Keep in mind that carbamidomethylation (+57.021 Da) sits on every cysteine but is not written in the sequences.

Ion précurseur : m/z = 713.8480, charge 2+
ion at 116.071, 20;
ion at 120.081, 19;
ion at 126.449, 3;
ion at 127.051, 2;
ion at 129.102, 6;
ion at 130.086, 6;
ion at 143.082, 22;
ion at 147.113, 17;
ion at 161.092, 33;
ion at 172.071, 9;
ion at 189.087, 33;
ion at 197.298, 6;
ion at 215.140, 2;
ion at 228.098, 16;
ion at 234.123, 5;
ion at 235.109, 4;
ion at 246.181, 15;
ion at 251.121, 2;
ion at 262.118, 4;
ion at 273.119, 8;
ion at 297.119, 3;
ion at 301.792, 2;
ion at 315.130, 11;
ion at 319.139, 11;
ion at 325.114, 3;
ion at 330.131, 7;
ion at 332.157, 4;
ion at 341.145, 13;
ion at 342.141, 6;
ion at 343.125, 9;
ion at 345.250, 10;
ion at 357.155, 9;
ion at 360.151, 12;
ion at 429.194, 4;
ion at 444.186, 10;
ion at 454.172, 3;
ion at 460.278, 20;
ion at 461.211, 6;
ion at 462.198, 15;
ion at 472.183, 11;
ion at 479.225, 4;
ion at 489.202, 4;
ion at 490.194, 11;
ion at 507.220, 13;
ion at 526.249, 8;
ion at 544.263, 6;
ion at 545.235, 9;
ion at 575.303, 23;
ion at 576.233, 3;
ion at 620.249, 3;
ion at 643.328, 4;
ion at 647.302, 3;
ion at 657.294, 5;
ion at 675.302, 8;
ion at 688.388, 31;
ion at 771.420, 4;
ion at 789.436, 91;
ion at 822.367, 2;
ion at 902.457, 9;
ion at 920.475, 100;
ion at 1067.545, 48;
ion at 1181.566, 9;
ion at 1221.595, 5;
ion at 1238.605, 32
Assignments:
147.113 y1 +K
246.181 y2 +V
345.250 y3 +V
460.278 y4 +D
575.303 y5 +D
688.388 y6 +L
789.436 y7 +T
920.475 y8 +M
1067.545 y9 +F
1238.605 y11 +GN
189.087 b2 +ST
360.151 b4 +GN
507.220 b5 +F
129.102 y1-H2O
130.086 y1-NH3
771.420 y7-H2O
902.457 y8-H2O
228.098 b3-H2O
342.141 b4-H2O
343.125 b4-NH3
490.194 b5-NH3
620.249 b6-H2O
161.092 a2
332.157 a4
479.225 a5
172.071 int. GN
215.140 int. TL
234.123 int. NF-CO
262.118 int. NF
273.119 int. TGN
319.139 int. GNF
330.131 int. DDV
120.081 immonium F
Likeliest peptide: STGNFMTLDDVVK 0.99
Mods: none | Formula: C61H99N15O22S | Calculated monoisotopic mass: 1425.6810 Da | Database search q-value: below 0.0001 | Source protein: leucine--tRNA ligase (SMACR_08166, A0A8S8ZKG9) | Protein positions: 763-775 | Observed mass: 1425.681 Da

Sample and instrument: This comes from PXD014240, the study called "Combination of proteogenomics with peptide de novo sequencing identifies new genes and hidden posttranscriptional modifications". The sample originates from Sordaria macrospora. Conditions of this sample: strain: R19027 (wild type); genotype: wild type; genome: PRJNA391581; material: mycelium; time: 7 days; medium: BMM liquid medium; method: trypsin digestion, pH 8. Peptides were produced with trypsin as the protease.